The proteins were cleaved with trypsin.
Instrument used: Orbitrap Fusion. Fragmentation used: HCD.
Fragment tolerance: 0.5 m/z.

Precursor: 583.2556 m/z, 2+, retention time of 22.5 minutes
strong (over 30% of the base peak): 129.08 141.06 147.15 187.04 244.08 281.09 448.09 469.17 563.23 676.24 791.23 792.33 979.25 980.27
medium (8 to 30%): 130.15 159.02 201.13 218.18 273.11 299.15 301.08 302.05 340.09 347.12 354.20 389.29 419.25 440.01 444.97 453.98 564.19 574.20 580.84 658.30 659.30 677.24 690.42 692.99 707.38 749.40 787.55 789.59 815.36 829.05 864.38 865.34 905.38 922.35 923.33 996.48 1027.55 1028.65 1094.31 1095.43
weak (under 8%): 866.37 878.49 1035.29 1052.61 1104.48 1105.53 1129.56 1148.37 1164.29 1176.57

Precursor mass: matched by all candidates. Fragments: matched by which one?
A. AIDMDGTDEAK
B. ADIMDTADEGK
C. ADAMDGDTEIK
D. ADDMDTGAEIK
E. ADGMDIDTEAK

Answer: E, ADGMDIDTEAK.

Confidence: very high
Fragment ions: 147.15 (y(1)), 218.18 (y(2)), 347.12 (y(3)), 448.09 (y(4)), 563.23 (y(5)), 676.24 (y(6)), 791.23 (y(7)), 922.35 (y(8)), 979.25 (y(9)), 1094.31 (y(10)), 187.04 (b(2)), 244.08 (b(3)), 129.08 (y(1)-H2O), 201.13 (y(2)-NH3), 658.30 (y(6)-H2O), 659.30 (y(6)-NH3), 905.38 (y(8)-NH3), 159.02 (a(2)), 574.20 (prec-H2O++), 564.19 (y(5) isotope), 677.24 (y(6) isotope), 792.33 (y(7) isotope), 923.33 (y(8) isotope), 980.27 (y(9) isotope)